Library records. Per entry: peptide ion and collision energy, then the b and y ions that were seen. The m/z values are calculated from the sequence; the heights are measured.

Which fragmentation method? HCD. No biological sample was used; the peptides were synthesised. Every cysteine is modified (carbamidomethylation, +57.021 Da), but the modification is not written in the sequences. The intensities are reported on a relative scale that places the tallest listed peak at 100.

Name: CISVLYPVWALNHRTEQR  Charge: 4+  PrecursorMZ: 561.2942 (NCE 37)
m/z = 655.839, RelativeIntensity = 100.00, ion = y10²⁺
m/z = 753.900, RelativeIntensity = 58.98, ion = y12²⁺
m/z = 562.800, RelativeIntensity = 29.00, ion = y9²⁺
m/z = 705.373, RelativeIntensity = 25.00, ion = y11²⁺
m/z = 647.333, RelativeIntensity = 18.01, ion = b16³⁺
m/z = 303.178, RelativeIntensity = 16.00, ion = y2
m/z = 175.119, RelativeIntensity = 12.00, ion = y1
m/z = 274.122, RelativeIntensity = 10.00, ion = b2
m/z = 527.281, RelativeIntensity = 10.00, ion = y8²⁺
m/z = 573.307, RelativeIntensity = 10.00, ion = b5
m/z = 460.222, RelativeIntensity = 8.00, ion = b4
m/z = 835.432, RelativeIntensity = 8.00, ion = y13²⁺
m/z = 432.220, RelativeIntensity = 7.00, ion = y3
m/z = 361.154, RelativeIntensity = 6.00, ion = b3
m/z = 533.268, RelativeIntensity = 6.00, ion = y4
m/z = 502.936, RelativeIntensity = 5.00, ion = y12³⁺
m/z = 736.370, RelativeIntensity = 5.00, ion = b6
m/z = 891.974, RelativeIntensity = 5.00, ion = y14²⁺
m/z = 413.718, RelativeIntensity = 3.00, ion = y6²⁺
m/z = 470.739, RelativeIntensity = 3.00, ion = y7²⁺
m/z = 826.428, RelativeIntensity = 2.00, ion = y6
m/z = 940.471, RelativeIntensity = 2.00, ion = y7
m/z = 345.188, RelativeIntensity = 1.00, ion = y5²⁺

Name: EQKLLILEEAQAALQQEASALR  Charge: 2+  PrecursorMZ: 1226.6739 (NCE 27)
m/z = 1727.892, RelativeIntensity = 100.00, ion = y16
m/z = 1086.590, RelativeIntensity = 79.98, ion = y10
m/z = 1614.808, RelativeIntensity = 79.98, ion = y15
m/z = 1157.627, RelativeIntensity = 73.34, ion = y11
m/z = 1356.723, RelativeIntensity = 66.65, ion = y13
m/z = 1285.686, RelativeIntensity = 60.01, ion = y12
m/z = 1485.766, RelativeIntensity = 60.01, ion = y14
m/z = 1840.976, RelativeIntensity = 60.01, ion = y17
m/z = 725.456, RelativeIntensity = 53.32, ion = b6
m/z = 612.372, RelativeIntensity = 46.66, ion = b5
m/z = 1015.553, RelativeIntensity = 46.66, ion = y9
m/z = 499.287, RelativeIntensity = 39.99, ion = b4
m/z = 902.469, RelativeIntensity = 39.99, ion = y8
m/z = 774.410, RelativeIntensity = 33.33, ion = y7
m/z = 838.540, RelativeIntensity = 26.66, ion = b7
m/z = 967.582, RelativeIntensity = 26.66, ion = b8
m/z = 1098.123, RelativeIntensity = 26.66, ion = y20²⁺
m/z = 1366.758, RelativeIntensity = 26.66, ion = b12
m/z = 1954.060, RelativeIntensity = 26.66, ion = y18
m/z = 175.119, RelativeIntensity = 20.00, ion = y1
m/z = 446.272, RelativeIntensity = 20.00, ion = y4
m/z = 517.309, RelativeIntensity = 20.00, ion = y5
m/z = 1096.625, RelativeIntensity = 20.00, ion = b9
m/z = 1162.153, RelativeIntensity = 20.00, ion = y21²⁺
m/z = 1167.662, RelativeIntensity = 20.00, ion = b10
m/z = 1295.721, RelativeIntensity = 20.00, ion = b11
m/z = 1437.795, RelativeIntensity = 20.00, ion = b13
m/z = 646.352, RelativeIntensity = 13.33, ion = y6
m/z = 1550.879, RelativeIntensity = 13.33, ion = b14
m/z = 1678.937, RelativeIntensity = 13.33, ion = b15
m/z = 258.108, RelativeIntensity = 6.67, ion = b2
m/z = 288.203, RelativeIntensity = 6.67, ion = y2
m/z = 359.240, RelativeIntensity = 6.67, ion = y3

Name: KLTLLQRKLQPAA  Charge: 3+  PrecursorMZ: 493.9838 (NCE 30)
m/z = 619.883, RelativeIntensity = 100.00, ion = y11²⁺
m/z = 676.425, RelativeIntensity = 92.57, ion = y12²⁺
m/z = 258.145, RelativeIntensity = 91.48, ion = y3
m/z = 611.903, RelativeIntensity = 58.49, ion = b10²⁺
m/z = 427.285, RelativeIntensity = 19.16, ion = b7²⁺
m/z = 547.874, RelativeIntensity = 13.83, ion = b9²⁺
m/z = 161.092, RelativeIntensity = 11.70, ion = y2
m/z = 242.186, RelativeIntensity = 10.64, ion = b2
m/z = 569.359, RelativeIntensity = 9.58, ion = y10²⁺
m/z = 456.318, RelativeIntensity = 7.45, ion = b4
m/z = 491.332, RelativeIntensity = 7.45, ion = b8²⁺
m/z = 512.817, RelativeIntensity = 6.38, ion = y9²⁺
m/z = 386.203, RelativeIntensity = 5.32, ion = y4
m/z = 853.562, RelativeIntensity = 4.26, ion = b7
m/z = 343.234, RelativeIntensity = 3.19, ion = b3
m/z = 660.430, RelativeIntensity = 3.19, ion = b11²⁺
m/z = 695.948, RelativeIntensity = 3.19, ion = b12²⁺
m/z = 911.542, RelativeIntensity = 2.13, ion = y8
m/z = 1024.626, RelativeIntensity = 2.13, ion = y9

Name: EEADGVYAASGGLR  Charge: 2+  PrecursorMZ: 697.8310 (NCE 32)
m/z = 794.416, RelativeIntensity = 100.00, ion = y8
m/z = 631.352, RelativeIntensity = 39.99, ion = y7
m/z = 560.315, RelativeIntensity = 25.00, ion = y6
m/z = 950.505, RelativeIntensity = 24.00, ion = y10
m/z = 1065.532, RelativeIntensity = 16.00, ion = y11
m/z = 259.092, RelativeIntensity = 15.00, ion = b2
m/z = 1136.569, RelativeIntensity = 15.00, ion = y12
m/z = 489.278, RelativeIntensity = 14.00, ion = y5
m/z = 893.484, RelativeIntensity = 9.00, ion = y9
m/z = 402.246, RelativeIntensity = 6.00, ion = y4
m/z = 175.119, RelativeIntensity = 5.00, ion = y1
m/z = 330.130, RelativeIntensity = 3.00, ion = b3
m/z = 502.178, RelativeIntensity = 3.00, ion = b5
m/z = 445.157, RelativeIntensity = 2.00, ion = b4
m/z = 601.246, RelativeIntensity = 2.00, ion = b6
m/z = 345.224, RelativeIntensity = 1.00, ion = y3

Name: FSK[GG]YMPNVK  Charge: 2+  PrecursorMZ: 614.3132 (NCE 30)
m/z = 457.277, RelativeIntensity = 100.00, ion = y4
m/z = 751.381, RelativeIntensity = 89.01, ion = y6
m/z = 588.317, RelativeIntensity = 42.99, ion = y5
m/z = 497.263, RelativeIntensity = 32.01, ion = y7²⁺
m/z = 540.779, RelativeIntensity = 32.01, ion = y8²⁺
m/z = 147.113, RelativeIntensity = 23.00, ion = y1
m/z = 993.519, RelativeIntensity = 21.00, ion = y7
m/z = 477.246, RelativeIntensity = 16.00, ion = b3
m/z = 771.349, RelativeIntensity = 15.00, ion = b5
m/z = 1080.551, RelativeIntensity = 15.00, ion = y8
m/z = 235.108, RelativeIntensity = 10.00, ion = b2
m/z = 1081.514, RelativeIntensity = 9.00, ion = b8
m/z = 246.181, RelativeIntensity = 8.00, ion = y2
m/z = 360.224, RelativeIntensity = 8.00, ion = y3
m/z = 640.309, RelativeIntensity = 5.00, ion = b4
m/z = 982.445, RelativeIntensity = 4.00, ion = b7
m/z = 868.402, RelativeIntensity = 3.00, ion = b6

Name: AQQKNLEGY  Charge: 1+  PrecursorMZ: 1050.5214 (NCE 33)
m/z = 570.299, RelativeIntensity = 100.00, ion = b5
m/z = 328.162, RelativeIntensity = 72.02, ion = b3
m/z = 200.103, RelativeIntensity = 64.01, ion = b2
m/z = 683.383, RelativeIntensity = 64.01, ion = b6
m/z = 723.367, RelativeIntensity = 54.00, ion = y6
m/z = 812.426, RelativeIntensity = 41.99, ion = b7
m/z = 851.426, RelativeIntensity = 23.00, ion = y7
m/z = 456.257, RelativeIntensity = 20.00, ion = b4
m/z = 869.448, RelativeIntensity = 9.00, ion = b8
m/z = 368.145, RelativeIntensity = 4.00, ion = y3
m/z = 182.081, RelativeIntensity = 2.00, ion = y1

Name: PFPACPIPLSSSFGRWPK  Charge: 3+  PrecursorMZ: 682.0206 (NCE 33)
m/z = 1261.669, RelativeIntensity = 100.00, ion = y11
m/z = 631.338, RelativeIntensity = 79.98, ion = y11²⁺
m/z = 900.467, RelativeIntensity = 60.01, ion = y16²⁺
m/z = 736.406, RelativeIntensity = 46.00, ion = y13²⁺
m/z = 245.128, RelativeIntensity = 38.99, ion = b2
m/z = 816.422, RelativeIntensity = 35.01, ion = y14²⁺
m/z = 1051.532, RelativeIntensity = 31.01, ion = y9
m/z = 573.249, RelativeIntensity = 24.00, ion = b5
m/z = 1471.806, RelativeIntensity = 23.00, ion = y13
m/z = 964.500, RelativeIntensity = 17.00, ion = y8
m/z = 147.113, RelativeIntensity = 16.00, ion = y1
m/z = 244.166, RelativeIntensity = 14.00, ion = y2
m/z = 877.468, RelativeIntensity = 14.00, ion = y7
m/z = 783.386, RelativeIntensity = 13.00, ion = b7
m/z = 790.436, RelativeIntensity = 13.00, ion = y6
m/z = 643.367, RelativeIntensity = 12.00, ion = y5
m/z = 851.940, RelativeIntensity = 12.00, ion = y15²⁺
m/z = 526.270, RelativeIntensity = 8.00, ion = y9²⁺
m/z = 413.218, RelativeIntensity = 7.00, ion = b4
m/z = 807.909, RelativeIntensity = 7.00, ion = b15²⁺
m/z = 430.245, RelativeIntensity = 6.00, ion = y3
m/z = 1164.616, RelativeIntensity = 6.00, ion = y10
m/z = 482.754, RelativeIntensity = 4.00, ion = y8²⁺
m/z = 687.880, RelativeIntensity = 4.00, ion = y12²⁺
m/z = 1374.753, RelativeIntensity = 4.00, ion = y12
m/z = 342.181, RelativeIntensity = 3.00, ion = b3
m/z = 439.238, RelativeIntensity = 3.00, ion = y7²⁺
m/z = 582.812, RelativeIntensity = 3.00, ion = y10²⁺
m/z = 670.302, RelativeIntensity = 3.00, ion = b6
m/z = 974.001, RelativeIntensity = 3.00, ion = y17²⁺

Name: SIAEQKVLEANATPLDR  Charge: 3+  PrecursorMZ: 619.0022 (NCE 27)
m/z = 500.283, RelativeIntensity = 100.00, ion = y4
m/z = 827.942, RelativeIntensity = 81.98, ion = y15²⁺
m/z = 601.330, RelativeIntensity = 52.00, ion = y5
m/z = 201.123, RelativeIntensity = 43.99, ion = b2
m/z = 786.410, RelativeIntensity = 26.00, ion = y7
m/z = 672.367, RelativeIntensity = 25.00, ion = y6
m/z = 250.645, RelativeIntensity = 15.00, ion = y4²⁺
m/z = 857.448, RelativeIntensity = 15.00, ion = y8
m/z = 627.838, RelativeIntensity = 14.00, ion = b12²⁺
m/z = 756.425, RelativeIntensity = 12.00, ion = b7
m/z = 986.490, RelativeIntensity = 12.00, ion = y9
m/z = 1099.574, RelativeIntensity = 11.00, ion = y10
m/z = 175.119, RelativeIntensity = 10.00, ion = y1
m/z = 272.160, RelativeIntensity = 10.00, ion = b3
m/z = 792.423, RelativeIntensity = 10.00, ion = y14²⁺
m/z = 869.509, RelativeIntensity = 9.00, ion = b8
m/z = 998.552, RelativeIntensity = 9.00, ion = b9
m/z = 301.169, RelativeIntensity = 8.00, ion = y5²⁺
m/z = 592.320, RelativeIntensity = 8.00, ion = b11²⁺
m/z = 727.902, RelativeIntensity = 8.00, ion = y13²⁺
m/z = 783.430, RelativeIntensity = 7.00, ion = b15²⁺
m/z = 1069.589, RelativeIntensity = 7.00, ion = b10
m/z = 499.779, RelativeIntensity = 6.00, ion = b9²⁺
m/z = 663.872, RelativeIntensity = 6.00, ion = y12²⁺
m/z = 1198.643, RelativeIntensity = 6.00, ion = y11
m/z = 401.203, RelativeIntensity = 5.00, ion = b4
m/z = 535.298, RelativeIntensity = 5.00, ion = b10²⁺
m/z = 657.357, RelativeIntensity = 4.00, ion = b6
m/z = 678.362, RelativeIntensity = 4.00, ion = b13²⁺
m/z = 403.230, RelativeIntensity = 3.00, ion = y3
m/z = 529.262, RelativeIntensity = 3.00, ion = b5
m/z = 290.146, RelativeIntensity = 2.00, ion = y2
m/z = 393.709, RelativeIntensity = 2.00, ion = y7²⁺
m/z = 429.227, RelativeIntensity = 2.00, ion = y8²⁺
m/z = 1183.632, RelativeIntensity = 2.00, ion = b11
m/z = 378.716, RelativeIntensity = 1.00, ion = b7²⁺

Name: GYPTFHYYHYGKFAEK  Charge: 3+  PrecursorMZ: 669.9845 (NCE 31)
m/z = 894.431, RelativeIntensity = 100.00, ion = y14²⁺
m/z = 845.904, RelativeIntensity = 46.77, ion = y13²⁺
m/z = 795.380, RelativeIntensity = 40.27, ion = y12²⁺
m/z = 721.846, RelativeIntensity = 36.37, ion = y11²⁺
m/z = 842.441, RelativeIntensity = 32.47, ion = y7
m/z = 679.377, RelativeIntensity = 23.38, ion = y6
m/z = 147.113, RelativeIntensity = 20.78, ion = y1
m/z = 653.317, RelativeIntensity = 16.88, ion = y10²⁺
m/z = 979.500, RelativeIntensity = 15.58, ion = y8
m/z = 1142.563, RelativeIntensity = 15.58, ion = y9
m/z = 1305.626, RelativeIntensity = 12.98, ion = y10
m/z = 221.092, RelativeIntensity = 11.69, ion = b2
m/z = 347.193, RelativeIntensity = 11.69, ion = y3
m/z = 494.261, RelativeIntensity = 11.69, ion = y4
m/z = 276.155, RelativeIntensity = 3.90, ion = y2
m/z = 490.253, RelativeIntensity = 3.90, ion = y8²⁺
m/z = 571.785, RelativeIntensity = 2.60, ion = y9²⁺
m/z = 583.756, RelativeIntensity = 2.60, ion = b9²⁺
m/z = 622.356, RelativeIntensity = 2.60, ion = y5

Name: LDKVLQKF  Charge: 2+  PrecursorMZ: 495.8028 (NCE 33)
m/z = 166.086, RelativeIntensity = 100.00, ion = y1
m/z = 294.181, RelativeIntensity = 45.00, ion = y2
m/z = 456.282, RelativeIntensity = 39.99, ion = b4
m/z = 634.392, RelativeIntensity = 30.00, ion = y5
m/z = 381.747, RelativeIntensity = 26.00, ion = y6²⁺
m/z = 877.514, RelativeIntensity = 22.00, ion = y7
m/z = 697.424, RelativeIntensity = 21.00, ion = b6
m/z = 535.324, RelativeIntensity = 20.00, ion = y4
m/z = 439.261, RelativeIntensity = 18.99, ion = y7²⁺
m/z = 762.487, RelativeIntensity = 18.01, ion = y6
m/z = 357.213, RelativeIntensity = 17.00, ion = b3
m/z = 569.366, RelativeIntensity = 17.00, ion = b5
m/z = 229.118, RelativeIntensity = 11.00, ion = b2
m/z = 422.240, RelativeIntensity = 6.00, ion = y3
m/z = 825.519, RelativeIntensity = 6.00, ion = b7

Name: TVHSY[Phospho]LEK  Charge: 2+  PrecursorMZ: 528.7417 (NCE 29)
m/z = 428.684, RelativeIntensity = 100.00, ion = y6²⁺
m/z = 856.360, RelativeIntensity = 29.00, ion = y6
m/z = 719.301, RelativeIntensity = 21.00, ion = y5
m/z = 338.182, RelativeIntensity = 9.00, ion = b3
m/z = 478.218, RelativeIntensity = 8.00, ion = y7²⁺
m/z = 147.113, RelativeIntensity = 7.00, ion = y1
m/z = 910.371, RelativeIntensity = 7.00, ion = b7
m/z = 201.123, RelativeIntensity = 6.00, ion = b2
m/z = 632.269, RelativeIntensity = 4.00, ion = y4
m/z = 781.328, RelativeIntensity = 4.00, ion = b6
m/z = 668.244, RelativeIntensity = 3.00, ion = b5
m/z = 276.155, RelativeIntensity = 2.00, ion = y2
m/z = 425.214, RelativeIntensity = 2.00, ion = b4

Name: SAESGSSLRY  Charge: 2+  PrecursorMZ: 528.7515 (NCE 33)
m/z = 682.352, RelativeIntensity = 100.00, ion = y6
m/z = 538.298, RelativeIntensity = 11.00, ion = y4
m/z = 625.330, RelativeIntensity = 11.00, ion = y5
m/z = 159.076, RelativeIntensity = 7.00, ion = b2
m/z = 338.182, RelativeIntensity = 6.00, ion = y2
m/z = 451.266, RelativeIntensity = 5.00, ion = y3
m/z = 182.081, RelativeIntensity = 4.00, ion = y1
m/z = 288.119, RelativeIntensity = 4.00, ion = b3
m/z = 375.151, RelativeIntensity = 4.00, ion = b4
m/z = 769.384, RelativeIntensity = 4.00, ion = y7
m/z = 969.464, RelativeIntensity = 3.00, ion = y9
m/z = 898.427, RelativeIntensity = 2.00, ion = y8
m/z = 875.422, RelativeIntensity = 1.00, ion = b9

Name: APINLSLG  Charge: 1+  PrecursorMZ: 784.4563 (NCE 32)
m/z = 396.224, RelativeIntensity = 100.00, ion = b4
m/z = 509.308, RelativeIntensity = 66.99, ion = b5
m/z = 169.097, RelativeIntensity = 33.01, ion = b2
m/z = 596.340, RelativeIntensity = 29.00, ion = b6
m/z = 282.181, RelativeIntensity = 20.00, ion = b3
m/z = 709.424, RelativeIntensity = 12.00, ion = b7
m/z = 276.155, RelativeIntensity = 9.00, ion = y3
m/z = 713.419, RelativeIntensity = 7.00, ion = y7
m/z = 189.123, RelativeIntensity = 5.00, ion = y2
m/z = 503.282, RelativeIntensity = 4.00, ion = y5
m/z = 389.239, RelativeIntensity = 2.00, ion = y4

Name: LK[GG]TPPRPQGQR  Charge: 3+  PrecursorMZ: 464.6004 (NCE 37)
m/z = 468.262, RelativeIntensity = 100.00, ion = y8²⁺
m/z = 518.786, RelativeIntensity = 100.00, ion = y9²⁺
m/z = 639.855, RelativeIntensity = 35.01, ion = y10²⁺
m/z = 585.310, RelativeIntensity = 28.00, ion = y5
m/z = 175.119, RelativeIntensity = 15.00, ion = y1
m/z = 419.736, RelativeIntensity = 12.00, ion = y7²⁺
m/z = 488.258, RelativeIntensity = 6.00, ion = y4
m/z = 457.277, RelativeIntensity = 5.00, ion = b3
m/z = 356.229, RelativeIntensity = 4.00, ion = b2
m/z = 371.209, RelativeIntensity = 4.00, ion = y6²⁺
m/z = 293.159, RelativeIntensity = 3.00, ion = y5²⁺